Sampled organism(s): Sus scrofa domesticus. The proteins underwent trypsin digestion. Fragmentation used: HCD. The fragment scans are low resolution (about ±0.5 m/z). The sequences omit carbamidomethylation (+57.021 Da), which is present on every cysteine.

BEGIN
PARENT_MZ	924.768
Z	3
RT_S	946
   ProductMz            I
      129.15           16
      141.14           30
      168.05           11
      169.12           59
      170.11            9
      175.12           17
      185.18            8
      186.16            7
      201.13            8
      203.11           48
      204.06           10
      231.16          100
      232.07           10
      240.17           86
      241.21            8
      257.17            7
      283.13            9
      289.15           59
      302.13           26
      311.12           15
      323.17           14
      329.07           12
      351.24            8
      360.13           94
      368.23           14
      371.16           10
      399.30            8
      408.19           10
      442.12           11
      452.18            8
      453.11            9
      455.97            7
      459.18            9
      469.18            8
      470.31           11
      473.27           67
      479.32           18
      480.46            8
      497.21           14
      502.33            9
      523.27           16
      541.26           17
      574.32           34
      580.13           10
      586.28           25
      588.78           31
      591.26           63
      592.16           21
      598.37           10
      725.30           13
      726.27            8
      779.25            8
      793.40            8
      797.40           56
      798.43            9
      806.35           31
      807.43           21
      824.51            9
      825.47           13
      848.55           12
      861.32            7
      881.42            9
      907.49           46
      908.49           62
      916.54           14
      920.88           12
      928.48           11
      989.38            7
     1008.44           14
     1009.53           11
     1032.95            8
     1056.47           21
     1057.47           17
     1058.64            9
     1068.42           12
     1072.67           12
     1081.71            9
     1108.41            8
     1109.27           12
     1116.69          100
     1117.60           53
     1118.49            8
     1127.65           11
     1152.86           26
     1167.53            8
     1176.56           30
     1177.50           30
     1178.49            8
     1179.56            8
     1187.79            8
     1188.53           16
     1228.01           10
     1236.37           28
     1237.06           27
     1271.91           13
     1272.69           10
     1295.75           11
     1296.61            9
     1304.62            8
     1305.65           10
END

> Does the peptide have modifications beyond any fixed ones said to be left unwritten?
Negative.

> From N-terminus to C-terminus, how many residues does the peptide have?
It contains 29 residues.

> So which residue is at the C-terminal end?
That is alanine (A).

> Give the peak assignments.
591.26: y6
360.13: y7++ +K
806.35: y8 +S
1008.44: y10 +SD
1176.56: y12 +PA
588.78: y12++
1304.62: y14 +GA
1032.95: y21++
1116.69: y23++ +PA
1187.79: y25++ +AA
1236.37: y26++ +P
1271.91: y27++ +A
231.16: b2 +TE
302.13: b3 +A
399.30: b4 +P
470.31: b5 +A
541.26: b6 +A
908.49: b10
201.13: y2-H2O
452.18: b5-H2O
523.27: b6-H2O
203.11: a2
371.16: a4
592.16: y6 isotope
807.43: y8 isotope
1009.53: y10 isotope

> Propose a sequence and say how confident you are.
TEAPAAPAAQETKSDGAPASDSKPSSTEA, probability 0.99

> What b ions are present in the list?
b2, b3, b4, b5, b6 and b10.

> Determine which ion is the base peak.
Assignment for m/z 231.16: b2, i.e. the first 2 residues (TE), charge 1+.

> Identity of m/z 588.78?
The ion at m/z 588.78 is y12++, corresponding to the last 12 residues (PASDSKPSSTEA), charge 2+.